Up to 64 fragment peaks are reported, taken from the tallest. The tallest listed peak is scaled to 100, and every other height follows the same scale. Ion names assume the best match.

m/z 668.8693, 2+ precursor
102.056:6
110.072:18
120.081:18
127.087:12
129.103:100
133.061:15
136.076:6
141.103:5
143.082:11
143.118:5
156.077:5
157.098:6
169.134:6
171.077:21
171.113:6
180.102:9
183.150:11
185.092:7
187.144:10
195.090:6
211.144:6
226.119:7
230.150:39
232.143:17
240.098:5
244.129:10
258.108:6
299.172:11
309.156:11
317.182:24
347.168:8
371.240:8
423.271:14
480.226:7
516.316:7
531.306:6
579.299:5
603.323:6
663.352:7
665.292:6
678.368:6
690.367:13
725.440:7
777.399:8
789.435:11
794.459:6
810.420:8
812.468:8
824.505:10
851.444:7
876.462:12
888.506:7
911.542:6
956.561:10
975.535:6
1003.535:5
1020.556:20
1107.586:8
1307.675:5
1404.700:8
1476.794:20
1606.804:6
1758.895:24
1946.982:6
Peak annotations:
ion	m/z
y1	133.061
y5	516.316
y6	663.352
y7	810.420
y9	1020.556
y10	1107.586
b2	230.150
b3	317.182
y9-64	956.561
y9-17	1003.535
b3-18	299.172
internal FM[Oxidation]GK	480.226
internal PLFM[Oxidation]GK	690.367
imm(F)	120.081
Proposed sequence: TKSPLFM[Oxidation]GKVVN
Est. probability: 99%
Mods: oxidation on M7 | Elemental formula: C60H101N15O17S | Calculated monoisotopic mass: 1335.7221 Da | Precursor mass error: +1.5 ppm | Explained intensity: 27% | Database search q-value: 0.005 | From protein: Alpha-1-antitrypsin (SERPINA1, P01009) | Position in protein: 403-414 | Taxon: Homo sapiens | Observed mass: 1335.724 Da | Order not shown by the fragments: T1-K2, P4-L5, G8-V11

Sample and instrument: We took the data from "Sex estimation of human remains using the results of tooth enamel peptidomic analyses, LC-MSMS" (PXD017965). Taxon: Homo sapiens. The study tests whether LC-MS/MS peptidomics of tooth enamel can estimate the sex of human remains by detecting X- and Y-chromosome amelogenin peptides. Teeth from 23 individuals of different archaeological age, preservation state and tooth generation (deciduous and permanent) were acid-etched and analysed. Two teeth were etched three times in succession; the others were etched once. Experimental condition: material: tooth enamel (archaeological remains). Take into account that no protease digestion was applied to these peptides. The mass spectrometer used for acquisition was Q Exactive.